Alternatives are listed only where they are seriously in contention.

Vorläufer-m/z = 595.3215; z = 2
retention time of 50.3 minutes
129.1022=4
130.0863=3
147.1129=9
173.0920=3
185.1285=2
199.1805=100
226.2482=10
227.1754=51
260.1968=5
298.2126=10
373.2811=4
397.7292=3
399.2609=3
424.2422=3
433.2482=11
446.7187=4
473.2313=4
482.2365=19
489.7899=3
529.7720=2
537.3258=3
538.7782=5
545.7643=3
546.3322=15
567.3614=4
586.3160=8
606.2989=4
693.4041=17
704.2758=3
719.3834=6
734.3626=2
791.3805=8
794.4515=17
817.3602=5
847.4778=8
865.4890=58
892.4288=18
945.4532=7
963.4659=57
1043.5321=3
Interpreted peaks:
* 147.1129 = y1 +K
* 260.1968 = y2 +I
* 373.2811 = y3 +L
* 567.3614 = y5 +GH
* 734.3626 = y6 +S[Phospho]
* 791.3805 = y7 +G
* 892.4288 = y8 +T
* 446.7187 = y8++
* 963.4659 = y9 +A
* 482.2365 = y9++
* 538.7782 = y10++ +I
* 227.1754 = b2 +LI
* 298.2126 = b3 +A
* 399.2609 = b4 +T
* 817.3602 = b8
* 1043.5321 = b10 +LI
* 129.1022 = y1-H2O
* 130.0863 = y1-NH3
* 693.4041 = y7-H3PO4
* 794.4515 = y8-H3PO4
* 397.7292 = y8-H3PO4++
* 865.4890 = y9-H3PO4
* 945.4532 = y9-H2O
* 433.2482 = y9-H3PO4++
* 473.2313 = y9-H2O++
* 489.7899 = y10-H3PO4++
* 529.7720 = y10-H2O++
* 719.3834 = b8-H3PO4
* 199.1805 = a2
* 546.3322 = parent-H3PO4++
* 586.3160 = parent-H2O++
* 173.0920 = internal AT
* 185.1285 = internal IA
Candidate sequences:
* LIATGS[Phospho]GHLIK 0.99
Calculated mass: 1188.6268 Da | Explained intensity: 93% | Backbone bonds with an ion: 9 of 10 | Neutral mass: 1188.628 Da | Order taken from the database: G7-H8

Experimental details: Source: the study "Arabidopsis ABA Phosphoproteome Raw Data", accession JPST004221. Taxon: Arabidopsis thaliana. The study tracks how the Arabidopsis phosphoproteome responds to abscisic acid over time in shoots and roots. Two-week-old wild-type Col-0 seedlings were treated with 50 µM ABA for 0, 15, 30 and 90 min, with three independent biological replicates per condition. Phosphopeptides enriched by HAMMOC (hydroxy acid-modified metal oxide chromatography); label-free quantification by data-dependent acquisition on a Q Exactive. Digestion: trypsin. Acquisition details: instrument Q Exactive, fragmentation HCD.